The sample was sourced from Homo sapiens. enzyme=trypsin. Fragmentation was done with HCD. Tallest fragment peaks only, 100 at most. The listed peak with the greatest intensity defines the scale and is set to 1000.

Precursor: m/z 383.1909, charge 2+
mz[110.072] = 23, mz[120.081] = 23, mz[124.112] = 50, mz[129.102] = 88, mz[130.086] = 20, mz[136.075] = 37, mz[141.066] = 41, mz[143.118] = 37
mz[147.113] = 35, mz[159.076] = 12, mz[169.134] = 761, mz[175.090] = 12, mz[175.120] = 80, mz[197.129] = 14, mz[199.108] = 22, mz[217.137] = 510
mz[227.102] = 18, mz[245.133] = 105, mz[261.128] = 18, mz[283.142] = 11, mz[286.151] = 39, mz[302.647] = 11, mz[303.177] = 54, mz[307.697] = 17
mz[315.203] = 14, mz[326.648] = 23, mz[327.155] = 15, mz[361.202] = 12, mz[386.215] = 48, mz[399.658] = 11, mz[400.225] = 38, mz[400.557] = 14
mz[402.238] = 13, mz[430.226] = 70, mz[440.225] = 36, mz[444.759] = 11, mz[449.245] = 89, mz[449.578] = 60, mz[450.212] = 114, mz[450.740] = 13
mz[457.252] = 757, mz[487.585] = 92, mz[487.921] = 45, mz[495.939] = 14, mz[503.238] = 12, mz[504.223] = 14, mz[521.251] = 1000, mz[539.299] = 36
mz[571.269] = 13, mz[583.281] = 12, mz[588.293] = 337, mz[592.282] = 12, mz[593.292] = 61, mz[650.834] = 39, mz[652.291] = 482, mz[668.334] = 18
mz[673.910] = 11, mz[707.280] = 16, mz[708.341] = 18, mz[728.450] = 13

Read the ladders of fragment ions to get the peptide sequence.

Converting the precursor at m/z 383.1909 (2+) to neutral mass gives 764.367 Da.

The y ladder begins at 19.018 (water plus a proton) and is read from the C-terminus:
y1 175.120: +156.102 = R
y2 303.177: +128.057 = Q
y3 450.212: +147.035 = M(+15.99)
y4 521.251: +71.039 = A
y5 652.291: +131.040 = M
Intact peptide (MH+) less the final y ion: 113.08 = L/I

Sequence matched: LMAM[+15.9949]QR (theoretical mass 764.367 Da). Note that the steps do not separate L from I.

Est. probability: 99%
Fragment assignments: 175.120 is y(1), 217.137 is a(2), 245.133 is b(2), 261.128 is y(4)^2, 286.151 is y(2)-NH3, 303.177 is y(2), 326.648 is y(5)^2, 386.215 is y(3)-CH4SO, 450.212 is y(3), 457.252 is y(4)-CH4SO, 503.238 is y(4)-H2O, 504.223 is y(4)-NH3, 521.251 is y(4), 588.293 is y(5)-CH4SO, 652.291 is y(5)